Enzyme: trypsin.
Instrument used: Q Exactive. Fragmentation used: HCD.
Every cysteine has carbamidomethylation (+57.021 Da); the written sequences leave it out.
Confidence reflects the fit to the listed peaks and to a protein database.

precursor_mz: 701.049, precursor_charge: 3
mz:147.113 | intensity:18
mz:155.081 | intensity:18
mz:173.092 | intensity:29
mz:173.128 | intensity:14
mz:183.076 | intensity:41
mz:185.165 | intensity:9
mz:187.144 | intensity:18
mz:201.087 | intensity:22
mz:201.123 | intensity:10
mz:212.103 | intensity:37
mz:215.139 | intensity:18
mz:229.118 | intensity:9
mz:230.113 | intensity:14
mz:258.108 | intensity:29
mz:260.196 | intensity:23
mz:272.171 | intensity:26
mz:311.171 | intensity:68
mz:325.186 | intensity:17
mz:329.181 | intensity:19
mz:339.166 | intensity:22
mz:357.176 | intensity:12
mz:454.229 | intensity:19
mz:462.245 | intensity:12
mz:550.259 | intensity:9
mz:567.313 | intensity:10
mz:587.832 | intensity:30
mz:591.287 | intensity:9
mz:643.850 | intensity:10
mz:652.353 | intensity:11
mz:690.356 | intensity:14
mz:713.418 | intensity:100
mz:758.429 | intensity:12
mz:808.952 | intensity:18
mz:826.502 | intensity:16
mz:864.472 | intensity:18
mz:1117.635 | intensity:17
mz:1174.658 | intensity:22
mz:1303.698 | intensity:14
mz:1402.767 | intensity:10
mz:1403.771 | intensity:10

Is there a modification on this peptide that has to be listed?
The answer is no.

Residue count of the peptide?
The peptide is 20 residues long.

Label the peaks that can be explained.
147.113 → y1
260.196 → y2
713.418 → y6
826.502 → y7
1117.635 → y10
1174.658 → y11
587.832 → y11²⁺
1303.698 → y12
652.353 → y12²⁺
1402.767 → y13
758.429 → y14²⁺
808.952 → y15²⁺
201.087 → b2
258.108 → b3
357.176 → b4
864.472 → y16-NH3²⁺
183.076 → b2-H2O
339.166 → b4-H2O
173.092 → a2
230.113 → a3
329.181 → a4
155.081 → internal GP
187.144 → internal TI-CO
201.123 → internal VE-CO
212.103 → internal GPG
215.139 → internal TI
229.118 → internal VE
325.186 → internal PLN
454.229 → internal PLNE
567.313 → internal PLNEI
1403.771 → y13 iso1

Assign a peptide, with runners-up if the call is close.
EAGVQTIVEGPGHIPLNEIK - 0.99

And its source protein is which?
Phosphomethylpyrimidine synthase 1 (thiC1, O27586, Methanothermobacter thermautotrophicus), residues 257 to 276.